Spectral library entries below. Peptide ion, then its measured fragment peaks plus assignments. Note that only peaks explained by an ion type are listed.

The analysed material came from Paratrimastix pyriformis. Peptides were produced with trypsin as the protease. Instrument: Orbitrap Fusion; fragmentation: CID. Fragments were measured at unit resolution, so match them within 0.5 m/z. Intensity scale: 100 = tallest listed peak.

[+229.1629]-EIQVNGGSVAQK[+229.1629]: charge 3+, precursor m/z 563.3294
252.9 2% = y2 2+; 288.4 6% = y3 2+
338.0 4% = y4 2+; 376.3 21% = y1
377.3 4% = y1 isotope; 435.7 3% = b6 2+
464.5 9% = b7 2+; 499.1 18% = b8-H2O 2+
504.4 31% = y2; 505.3 9% = y2 isotope
508.0 11% = b8 2+; 548.6 100% = b9-H2O 2+
575.4 42% = y3; 576.4 13% = y3 isotope
593.1 46% = b10 2+; 600.3 3% = b3
647.9 3% = b11-H2O 2+; 674.4 3% = y4
675.5 1% = y4 isotope; 699.4 3% = b4
700.5 1% = b4 isotope; 813.4 2% = b5
814.4 1% = b5 isotope; 927.5 2% = b7
996.5 7% = b8-H2O; 997.5 5% = b8-H2O isotope
1014.6 3% = b8; 1015.7 2% = b8 isotope
Reliability: 99%